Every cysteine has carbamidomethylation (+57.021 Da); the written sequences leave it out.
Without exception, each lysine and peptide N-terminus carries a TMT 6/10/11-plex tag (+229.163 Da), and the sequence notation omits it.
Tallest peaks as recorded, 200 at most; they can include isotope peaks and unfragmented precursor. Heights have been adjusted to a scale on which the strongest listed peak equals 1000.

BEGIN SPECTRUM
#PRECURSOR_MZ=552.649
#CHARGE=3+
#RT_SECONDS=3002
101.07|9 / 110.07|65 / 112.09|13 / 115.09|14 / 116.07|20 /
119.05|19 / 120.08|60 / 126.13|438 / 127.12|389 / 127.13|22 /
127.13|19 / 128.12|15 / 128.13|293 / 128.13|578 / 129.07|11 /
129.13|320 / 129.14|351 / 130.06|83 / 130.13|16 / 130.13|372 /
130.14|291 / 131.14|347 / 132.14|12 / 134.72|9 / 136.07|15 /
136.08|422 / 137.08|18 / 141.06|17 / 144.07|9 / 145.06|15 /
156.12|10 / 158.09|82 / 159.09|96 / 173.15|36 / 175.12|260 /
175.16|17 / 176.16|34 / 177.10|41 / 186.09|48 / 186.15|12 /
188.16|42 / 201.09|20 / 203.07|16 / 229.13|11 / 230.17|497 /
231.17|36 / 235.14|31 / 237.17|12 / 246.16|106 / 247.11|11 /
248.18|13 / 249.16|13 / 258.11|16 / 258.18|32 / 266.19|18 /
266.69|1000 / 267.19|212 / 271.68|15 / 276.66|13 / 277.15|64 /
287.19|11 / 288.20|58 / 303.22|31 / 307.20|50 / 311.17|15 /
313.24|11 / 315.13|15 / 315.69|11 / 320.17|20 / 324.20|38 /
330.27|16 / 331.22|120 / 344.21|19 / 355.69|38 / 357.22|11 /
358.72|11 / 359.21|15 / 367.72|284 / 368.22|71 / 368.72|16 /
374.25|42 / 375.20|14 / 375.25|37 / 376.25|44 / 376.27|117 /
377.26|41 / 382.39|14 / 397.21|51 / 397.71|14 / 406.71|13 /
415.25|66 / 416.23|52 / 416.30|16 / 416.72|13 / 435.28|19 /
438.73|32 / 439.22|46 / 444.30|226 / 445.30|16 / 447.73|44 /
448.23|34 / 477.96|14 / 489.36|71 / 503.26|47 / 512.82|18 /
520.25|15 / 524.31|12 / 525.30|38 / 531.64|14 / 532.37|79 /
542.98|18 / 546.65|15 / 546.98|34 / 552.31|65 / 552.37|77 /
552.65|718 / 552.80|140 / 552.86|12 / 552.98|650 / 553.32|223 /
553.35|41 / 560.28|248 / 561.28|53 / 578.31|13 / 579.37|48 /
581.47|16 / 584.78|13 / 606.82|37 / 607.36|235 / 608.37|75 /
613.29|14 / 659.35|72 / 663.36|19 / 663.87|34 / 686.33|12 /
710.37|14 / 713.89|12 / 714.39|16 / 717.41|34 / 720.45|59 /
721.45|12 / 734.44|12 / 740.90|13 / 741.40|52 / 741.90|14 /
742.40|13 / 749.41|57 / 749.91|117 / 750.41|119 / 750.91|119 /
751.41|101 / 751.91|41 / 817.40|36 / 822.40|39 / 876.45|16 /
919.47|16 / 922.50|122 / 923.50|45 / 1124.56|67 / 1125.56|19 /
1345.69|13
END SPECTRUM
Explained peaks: 112.09 = imm R-NH3, 126.13 = reporter, 127.12 = reporter, 127.13 = reporter, 127.13 = reporter, 128.12 = reporter, 128.13 = reporter, 128.13 = reporter, 129.13 = reporter, 129.14 = reporter, 130.13 = reporter, 130.13 = reporter, 130.14 = reporter, 131.14 = reporter, 132.14 = reporter iso1, 136.08 = imm Y, 137.08 = imm Y iso1, 158.09 = y1-NH3, 175.12 = y1, 203.07 = int SD, 230.17 = cleaved tag, 231.17 = cleaved tag iso1, 249.16 = int LY-CO, 258.18 = y2-NH3(2+), 266.69 = y2(2+), 267.19 = y2(2+) iso1, 277.15 = int LY, 303.22 = a1, 315.69 = y3-NH3(2+), 324.20 = y3(2+), 331.22 = b1, 358.72 = y4-H2O(2+), 359.21 = y4-NH3(2+), 367.72 = y4(2+), 368.22 = y4(2+) iso1, 368.72 = y4(2+) iso2, 416.23 = y5-H2O(2+), 416.30 = a2, 416.72 = y5-NH3(2+), 444.30 = b2, 445.30 = b2 iso1, 525.30 = y7(2+), 532.37 = y2, 546.65 = prec-H2O(3+), 552.65 = prec(3+), 552.98 = prec(3+) iso1, 553.32 = prec(3+) iso2, 579.37 = a3, 606.82 = y8(2+), 607.36 = b3, 608.37 = b3 iso1, 663.36 = y9(2+), 717.41 = y4-NH3, 720.45 = b4, 721.45 = b4 iso1, 734.44 = y4, 919.47 = y6-NH3, 922.50 = b6, 923.50 = b6 iso1, 1124.56 = b8, 1125.56 = b8 iso1
ID: TLYISDSDKR
Probability correct: 99%
Mods: only the fixed ones; Molecular formula: C67[13C]8H124N16[15N]2O23; Intensity explained: 72%; Cleavages seen: 8 of 9; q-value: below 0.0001; From protein: Recombining binding protein suppressor of hairless (Rbpj, P31266); Taxon: Mus musculus

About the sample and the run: Sample origin: Mus musculus. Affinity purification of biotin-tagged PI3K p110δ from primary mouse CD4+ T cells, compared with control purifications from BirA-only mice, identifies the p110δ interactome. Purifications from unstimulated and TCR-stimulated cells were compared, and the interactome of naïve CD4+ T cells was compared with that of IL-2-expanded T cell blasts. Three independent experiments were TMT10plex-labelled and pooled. Recorded for this sample: material: CD4+ T cell blasts; extract: streptavidin affinity purification; mixed: p110δ-AviTag vs control pull-down, unstimulated vs TCR-stimulated. The protease used was trypsin. MS2 spectra: HCD, acquired on Q Exactive Plus.